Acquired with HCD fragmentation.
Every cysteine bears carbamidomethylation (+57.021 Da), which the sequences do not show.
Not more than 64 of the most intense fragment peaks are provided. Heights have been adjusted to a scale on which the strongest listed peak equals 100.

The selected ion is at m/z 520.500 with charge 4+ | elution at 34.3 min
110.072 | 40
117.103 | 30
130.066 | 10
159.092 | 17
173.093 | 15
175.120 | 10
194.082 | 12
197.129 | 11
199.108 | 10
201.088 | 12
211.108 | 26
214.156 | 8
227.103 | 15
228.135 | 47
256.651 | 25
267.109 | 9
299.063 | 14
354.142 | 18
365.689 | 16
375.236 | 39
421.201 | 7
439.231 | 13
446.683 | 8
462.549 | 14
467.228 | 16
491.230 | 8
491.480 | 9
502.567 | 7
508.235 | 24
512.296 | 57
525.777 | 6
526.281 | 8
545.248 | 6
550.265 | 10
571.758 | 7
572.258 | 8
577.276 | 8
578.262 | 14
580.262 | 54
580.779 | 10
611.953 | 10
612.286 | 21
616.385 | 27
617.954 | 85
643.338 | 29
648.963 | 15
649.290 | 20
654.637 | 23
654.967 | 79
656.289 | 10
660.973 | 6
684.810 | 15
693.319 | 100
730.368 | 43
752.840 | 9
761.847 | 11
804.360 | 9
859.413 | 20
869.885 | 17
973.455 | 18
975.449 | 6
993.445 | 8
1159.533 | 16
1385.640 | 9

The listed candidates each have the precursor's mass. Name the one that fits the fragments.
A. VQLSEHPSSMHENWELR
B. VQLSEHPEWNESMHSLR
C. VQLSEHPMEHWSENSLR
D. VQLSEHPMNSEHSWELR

B: VQLSEHPEWNESMHSLR. The b and y ions that match come to 10 for A, 18 for B, 11 for C and 10 for D.

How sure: high
Interpreted peaks: 175.120 [y1+], 375.236 [y3+], 512.296 [y4+], 256.651 [y4++], 643.338 [y5+], 730.368 [y6+], 365.689 [y6++], 859.413 [y7+], 973.455 [y8+], 1159.533 [y9+], 1385.640 [y11+], 693.319 [y11++], 462.549 [y11+++], 761.847 [y12++], 508.235 [y12+++], 869.885 [y14++], 617.954 [y15+++], 228.135 [b2+], 421.201 [y7-H2O++], 571.758 [y9-NH3++], 684.810 [y11-NH3++], 752.840 [y12-H2O++], 211.108 [b2-NH3+], 199.108 [internal PE-CO], 227.103 [internal PE], 267.109 [internal EH], 354.142 [internal SEH], 467.228 [internal LSEH], 110.072 [imm(H)], 159.092 [imm(W)], 572.258 [y9-NH3++ M+1]